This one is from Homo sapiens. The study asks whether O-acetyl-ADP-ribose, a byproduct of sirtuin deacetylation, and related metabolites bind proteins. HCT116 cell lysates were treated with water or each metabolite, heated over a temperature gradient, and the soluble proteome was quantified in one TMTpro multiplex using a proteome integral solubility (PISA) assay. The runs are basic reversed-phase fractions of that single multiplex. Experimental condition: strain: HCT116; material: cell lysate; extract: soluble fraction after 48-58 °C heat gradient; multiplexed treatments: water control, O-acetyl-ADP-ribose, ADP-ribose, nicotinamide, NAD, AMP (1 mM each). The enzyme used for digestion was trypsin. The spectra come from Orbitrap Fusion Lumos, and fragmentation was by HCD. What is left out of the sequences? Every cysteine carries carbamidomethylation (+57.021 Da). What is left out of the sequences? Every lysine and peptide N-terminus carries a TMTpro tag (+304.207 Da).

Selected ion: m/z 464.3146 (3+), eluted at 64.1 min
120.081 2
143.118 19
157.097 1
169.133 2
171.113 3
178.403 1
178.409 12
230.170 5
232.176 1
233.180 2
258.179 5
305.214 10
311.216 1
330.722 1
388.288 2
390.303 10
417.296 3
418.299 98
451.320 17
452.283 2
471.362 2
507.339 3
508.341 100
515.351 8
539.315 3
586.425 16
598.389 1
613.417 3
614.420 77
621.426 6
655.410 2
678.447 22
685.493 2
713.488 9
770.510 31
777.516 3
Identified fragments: [(451.320, "y1 +K"), (508.341, "y2 +G"), (621.426, "y3 +I"), (311.216, "y3^2"), (678.447, "y4 +G"), (777.516, "y5 +V"), (418.299, "b1 +L"), (515.351, "b2 +P"), (614.420, "b3 +V"), (713.488, "b4 +V"), (770.510, "b5 +G"), (390.303, "a1"), (586.425, "a3"), (685.493, "a4"), (143.118, "GI-CO internal"), (157.097, "VG internal"), (171.113, "GI internal"), (305.214, "tag ion")]
Candidate peptides:
1) LPVVGIGK 99%
PTMs: only the fixed ones
Formula: C53[13C]14H117N11[15N]4O15
Share of listed intensity explained: 90%
Protein match: tRNA:m(4)X modification enzyme TRM13 homolog (TRMT13, Q9NUP7)
Protein positions: 258-265
Neutral mass: 1389.922 Da
Residues whose order the peaks leave open: none